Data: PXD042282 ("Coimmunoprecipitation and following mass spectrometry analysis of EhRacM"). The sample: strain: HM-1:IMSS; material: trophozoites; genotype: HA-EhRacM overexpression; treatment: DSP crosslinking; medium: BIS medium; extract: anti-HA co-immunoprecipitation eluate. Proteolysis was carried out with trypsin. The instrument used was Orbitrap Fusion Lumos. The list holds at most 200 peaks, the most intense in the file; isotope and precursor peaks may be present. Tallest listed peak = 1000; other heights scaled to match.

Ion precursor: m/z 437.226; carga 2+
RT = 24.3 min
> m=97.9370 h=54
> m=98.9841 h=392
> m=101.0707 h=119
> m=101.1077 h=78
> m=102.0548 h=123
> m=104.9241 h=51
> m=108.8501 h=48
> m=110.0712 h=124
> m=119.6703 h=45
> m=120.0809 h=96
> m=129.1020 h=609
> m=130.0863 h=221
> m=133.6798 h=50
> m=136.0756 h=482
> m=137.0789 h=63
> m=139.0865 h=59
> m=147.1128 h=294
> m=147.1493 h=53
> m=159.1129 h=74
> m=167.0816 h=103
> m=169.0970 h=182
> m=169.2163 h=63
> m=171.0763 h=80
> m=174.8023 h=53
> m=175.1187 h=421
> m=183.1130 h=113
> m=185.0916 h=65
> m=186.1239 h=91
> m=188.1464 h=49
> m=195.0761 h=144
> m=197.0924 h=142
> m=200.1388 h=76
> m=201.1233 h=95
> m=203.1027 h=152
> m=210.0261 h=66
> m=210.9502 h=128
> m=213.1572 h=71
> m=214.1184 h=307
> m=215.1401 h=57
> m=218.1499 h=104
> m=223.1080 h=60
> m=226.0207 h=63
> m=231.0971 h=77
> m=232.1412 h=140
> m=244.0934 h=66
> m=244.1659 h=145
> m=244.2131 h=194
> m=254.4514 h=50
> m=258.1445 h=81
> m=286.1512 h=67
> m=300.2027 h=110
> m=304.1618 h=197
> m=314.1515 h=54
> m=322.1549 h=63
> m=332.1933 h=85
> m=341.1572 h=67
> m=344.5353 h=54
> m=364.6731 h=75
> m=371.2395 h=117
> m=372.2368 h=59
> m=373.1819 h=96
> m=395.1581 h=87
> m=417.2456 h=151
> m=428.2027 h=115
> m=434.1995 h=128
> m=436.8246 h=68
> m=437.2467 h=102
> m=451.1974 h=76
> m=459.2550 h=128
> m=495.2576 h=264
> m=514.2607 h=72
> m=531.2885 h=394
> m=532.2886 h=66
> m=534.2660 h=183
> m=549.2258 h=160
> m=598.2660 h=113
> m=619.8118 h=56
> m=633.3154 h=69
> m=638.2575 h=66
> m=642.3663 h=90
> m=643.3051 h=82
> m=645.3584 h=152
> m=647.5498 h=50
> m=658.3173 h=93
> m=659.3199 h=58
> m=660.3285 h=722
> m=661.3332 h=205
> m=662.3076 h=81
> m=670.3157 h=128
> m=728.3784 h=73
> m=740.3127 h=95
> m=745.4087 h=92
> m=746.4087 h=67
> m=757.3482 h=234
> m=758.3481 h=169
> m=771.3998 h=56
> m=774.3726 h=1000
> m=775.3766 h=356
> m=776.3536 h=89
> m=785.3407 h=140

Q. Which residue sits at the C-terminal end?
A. Arginine, written R.

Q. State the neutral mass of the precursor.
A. Computed: 872.437 Da. Method: (m/z − 1.00728) × 2.

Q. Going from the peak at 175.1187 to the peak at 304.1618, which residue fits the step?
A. Gap of 129.0431 observed, consistent with residue mass 129.0426 for glutamate (E).

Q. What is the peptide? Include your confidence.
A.
#1 VNENLER (almost certain)

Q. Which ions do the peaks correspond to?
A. 774.3726 = y6 | 660.3285 = y5 | 175.1187 = y1 | 531.2885 = y4 | 775.3766 = y6 13C | 214.1184 = b2 | 757.3482 = y6-17 | 661.3332 = y5 13C | 304.1618 = y2 | 758.3481 = y6-17 13C | 417.2456 = y3 | 197.0924 = b2-17 | 102.0548 = Imm-E | 186.1239 = a2 | 643.3051 = y5-17 | 514.2607 = y4-17 | 286.1512 = y2-18 | 532.2886 = y4 13C | 322.1549 = y5-17^2+
Probably co-isolated: VNIDSDGR, 2+, precursor 438.21. Ions: 232.1412 = y2 | 434.1995 = y4 | 549.2258 = y5 | 662.3076 = y6 | 776.3536 = y7